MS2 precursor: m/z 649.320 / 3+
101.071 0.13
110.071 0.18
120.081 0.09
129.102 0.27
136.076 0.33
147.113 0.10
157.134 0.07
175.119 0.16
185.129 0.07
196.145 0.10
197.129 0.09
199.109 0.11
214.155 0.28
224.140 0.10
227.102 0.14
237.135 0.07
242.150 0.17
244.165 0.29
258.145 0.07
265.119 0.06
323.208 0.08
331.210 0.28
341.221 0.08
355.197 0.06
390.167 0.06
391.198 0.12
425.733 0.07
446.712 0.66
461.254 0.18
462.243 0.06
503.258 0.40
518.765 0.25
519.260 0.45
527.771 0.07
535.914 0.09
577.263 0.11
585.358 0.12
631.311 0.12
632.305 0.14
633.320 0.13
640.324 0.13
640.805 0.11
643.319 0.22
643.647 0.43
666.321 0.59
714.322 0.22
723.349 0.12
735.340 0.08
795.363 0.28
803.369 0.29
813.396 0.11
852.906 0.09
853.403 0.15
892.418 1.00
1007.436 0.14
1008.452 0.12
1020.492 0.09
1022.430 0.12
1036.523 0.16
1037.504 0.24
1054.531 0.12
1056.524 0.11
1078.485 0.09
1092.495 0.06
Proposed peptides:
1. QLVHFDKADPEYGN(deam)GVR [98%]
Chemical formula: C86H128N24O28
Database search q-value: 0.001
Ion assignments: [(101.071, "a1"), (110.071, "imm H"), (120.081, "imm F"), (136.076, "imm Y"), (175.119, "y1"), (199.109, "PE-CO internal"), (214.155, "a2"), (224.140, "b2-H2O"), (227.102, "PE internal"), (237.135, "VH internal"), (242.150, "b2"), (323.208, "b3-H2O"), (331.210, "y3"), (341.221, "b3"), (390.167, "PEY internal"), (391.198, "FDK internal"), (425.733, "b7-H2O^2"), (446.712, "y8^2"), (461.254, "b4-NH3"), (503.258, "y5"), (518.765, "b9-H2O^2"), (519.260, "b9-NH3^2"), (527.771, "b9^2"), (535.914, "y14^3"), (632.305, "b11-NH3^2"), (643.319, "precursor-H2O^3"), (643.647, "precursor-NH3^3"), (666.321, "y6"), (723.349, "b6-NH3"), (795.363, "y7"), (803.369, "y14^2"), (852.906, "y15^2"), (853.403, "y15^2+i"), (892.418, "y8"), (1007.436, "y9"), (1036.523, "b9-H2O"), (1037.504, "b9-NH3"), (1054.531, "b9"), (1078.485, "y10")]

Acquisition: Species listed for the study: Cellulophaga lytica and Pseudosulfitobacter pseudonitzschiae. Recorded for this sample: material: cells from agar colonies; medium: RMAR agar (1.2% agar). Enzymatic digestion was performed using trypsin. Instrument = Orbitrap Exploris 480; fragmentation = HCD.